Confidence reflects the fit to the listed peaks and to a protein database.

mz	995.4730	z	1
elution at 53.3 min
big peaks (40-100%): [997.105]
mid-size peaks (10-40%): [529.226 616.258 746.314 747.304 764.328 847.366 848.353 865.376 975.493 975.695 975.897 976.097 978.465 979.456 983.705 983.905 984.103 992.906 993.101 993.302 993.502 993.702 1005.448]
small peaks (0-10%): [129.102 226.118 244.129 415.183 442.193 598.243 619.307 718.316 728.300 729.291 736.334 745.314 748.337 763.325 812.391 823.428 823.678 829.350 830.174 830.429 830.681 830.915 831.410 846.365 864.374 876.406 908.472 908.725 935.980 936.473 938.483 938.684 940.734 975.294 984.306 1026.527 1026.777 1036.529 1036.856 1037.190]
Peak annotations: 415.183 = b4+, 529.226 = b5+, 598.243 = b6-H2O+, 616.258 = b6+, 745.314 = b7-H2O+, 763.325 = b7+, 846.365 = b8-H2O+, 864.374 = b8+
Peptide call: SPTENSFTL [90%]
Elemental formula: C43H66N10O17; Calculated mass: 994.4607 Da; Precursor mass error: +5.0 ppm; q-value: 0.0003; From protein: Ribonucleoside-diphosphate reductase subunit M2 (RRM2, P31350); Protein positions: 377-385; Measured neutral mass: 994.466 Da

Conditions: Sample from Homo sapiens. The sample: strain: C1R.B*35:01; material: B-lymphoblastoid cells; genotype: transfected with HLA-B*35:01; treatment: uninfected; extract: HLA class I peptides immunopurified with W6/32 antibody; fraction: pool 8. No protease was added before measurement. Instrument: Q Exactive.